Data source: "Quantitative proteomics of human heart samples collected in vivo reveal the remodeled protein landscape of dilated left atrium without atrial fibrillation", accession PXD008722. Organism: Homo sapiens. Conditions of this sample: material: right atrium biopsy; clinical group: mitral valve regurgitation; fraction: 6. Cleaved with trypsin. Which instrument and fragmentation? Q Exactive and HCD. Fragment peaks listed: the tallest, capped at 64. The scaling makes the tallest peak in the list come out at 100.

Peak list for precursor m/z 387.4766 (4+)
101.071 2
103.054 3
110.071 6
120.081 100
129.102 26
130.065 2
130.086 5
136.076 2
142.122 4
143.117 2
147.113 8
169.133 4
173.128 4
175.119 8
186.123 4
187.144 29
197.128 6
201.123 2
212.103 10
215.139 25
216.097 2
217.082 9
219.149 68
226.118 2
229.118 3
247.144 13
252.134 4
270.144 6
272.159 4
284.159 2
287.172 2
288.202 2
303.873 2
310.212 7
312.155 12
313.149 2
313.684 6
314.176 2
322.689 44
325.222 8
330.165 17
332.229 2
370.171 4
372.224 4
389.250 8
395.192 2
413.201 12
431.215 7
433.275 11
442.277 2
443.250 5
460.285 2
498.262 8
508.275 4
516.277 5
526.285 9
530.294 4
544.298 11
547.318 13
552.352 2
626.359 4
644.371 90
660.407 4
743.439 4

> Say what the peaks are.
{"y1 +K": 147.113, "y3 +GK": 332.229, "y4 +T": 433.275, "y5 +N": 547.318, "y6 +P": 644.371, "y6^2": 322.689, "y7 +V": 743.439, "y7^2": 372.224, "b2 +LT": 215.139, "b4 +LD": 443.250, "b5 +T": 544.298, "y1-H2O": 129.102, "y1-NH3": 130.086, "y5-NH3": 530.294, "y6-H2O": 626.359, "y6-H2O^2": 313.684, "y6-NH3^2": 314.176, "b2-H2O": 197.128, "b3-H2O": 310.212, "b5-H2O": 526.285, "a2": 187.144, "int GK": 186.123, "int LD-CO": 201.123, "int PN": 212.103, "int NT": 216.097, "int DT": 217.082, "int FV-CO": 219.149, "int LD": 229.118, "int FV": 247.144, "int TGK": 287.172, "int TLD-H2O": 312.155, "int PNT": 313.149, "int TLD": 330.165, "int PNTG": 370.171, "int TLDT": 431.215, "imm. F": 120.081}

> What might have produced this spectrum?
LTLDTIFVPNTGKK (0.99)

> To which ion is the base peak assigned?
m/z 120.081 is identified as imm. F, representing the immonium ion of phenylalanine.